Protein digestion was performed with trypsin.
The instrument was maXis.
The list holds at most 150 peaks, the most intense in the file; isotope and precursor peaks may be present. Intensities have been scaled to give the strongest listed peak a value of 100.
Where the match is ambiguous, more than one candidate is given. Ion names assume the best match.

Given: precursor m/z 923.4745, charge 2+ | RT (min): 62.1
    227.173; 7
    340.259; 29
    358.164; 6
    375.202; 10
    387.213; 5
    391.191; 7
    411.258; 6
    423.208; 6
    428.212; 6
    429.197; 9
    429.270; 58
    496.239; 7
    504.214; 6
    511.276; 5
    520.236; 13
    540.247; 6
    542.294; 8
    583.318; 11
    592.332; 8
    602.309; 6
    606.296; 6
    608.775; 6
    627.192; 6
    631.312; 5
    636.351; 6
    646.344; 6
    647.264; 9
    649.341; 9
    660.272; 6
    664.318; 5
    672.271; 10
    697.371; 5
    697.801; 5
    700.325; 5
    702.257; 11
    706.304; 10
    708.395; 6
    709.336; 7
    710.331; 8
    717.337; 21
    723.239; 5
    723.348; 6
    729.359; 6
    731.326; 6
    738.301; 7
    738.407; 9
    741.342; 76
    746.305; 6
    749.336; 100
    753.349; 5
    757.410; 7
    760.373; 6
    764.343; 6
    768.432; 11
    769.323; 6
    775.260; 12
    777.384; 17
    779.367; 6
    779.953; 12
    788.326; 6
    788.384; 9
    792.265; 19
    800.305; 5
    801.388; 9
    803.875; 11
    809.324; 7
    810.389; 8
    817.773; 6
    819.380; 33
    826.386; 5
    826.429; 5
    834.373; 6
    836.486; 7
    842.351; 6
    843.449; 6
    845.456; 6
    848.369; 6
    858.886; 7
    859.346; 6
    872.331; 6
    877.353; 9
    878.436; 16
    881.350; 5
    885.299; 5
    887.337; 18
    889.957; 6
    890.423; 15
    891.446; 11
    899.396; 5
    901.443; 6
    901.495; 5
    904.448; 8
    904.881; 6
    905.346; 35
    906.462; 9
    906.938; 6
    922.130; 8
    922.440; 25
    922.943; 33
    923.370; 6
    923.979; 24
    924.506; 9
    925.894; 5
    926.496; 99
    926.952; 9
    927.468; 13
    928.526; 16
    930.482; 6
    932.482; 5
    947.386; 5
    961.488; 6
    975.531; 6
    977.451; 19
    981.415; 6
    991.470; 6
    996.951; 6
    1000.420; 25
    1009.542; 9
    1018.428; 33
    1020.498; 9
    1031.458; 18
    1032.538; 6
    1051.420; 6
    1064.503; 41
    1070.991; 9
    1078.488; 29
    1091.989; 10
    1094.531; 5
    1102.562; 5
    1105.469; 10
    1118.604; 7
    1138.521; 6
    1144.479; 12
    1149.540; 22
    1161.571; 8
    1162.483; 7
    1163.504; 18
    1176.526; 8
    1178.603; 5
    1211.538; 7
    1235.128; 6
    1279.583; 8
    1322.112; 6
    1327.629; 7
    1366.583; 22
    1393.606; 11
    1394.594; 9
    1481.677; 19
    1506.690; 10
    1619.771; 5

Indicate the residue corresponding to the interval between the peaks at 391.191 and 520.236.
Observed difference: 129.045. Matching residue: glutamate (E). Residue mass: 129.043.

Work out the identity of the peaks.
{"391.191": "y3+", "520.236": "y4+", "706.304": "y6+", "819.380": "y7+", "890.423": "y8+", "977.451": "y9+", "1078.488": "y10+", "1149.540": "y11+", "1393.606": "y13+", "1506.690": "y14+", "1619.771": "y15+", "810.389": "y15++", "227.173": "b2+", "340.259": "b3+", "1009.542": "b10-H2O+"}

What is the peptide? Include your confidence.
ILLLDEATSALDAESER
Posterior probability: 99%

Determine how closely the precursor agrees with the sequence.
Calculated m/z 923.4756 implies an error of -1.2 ppm.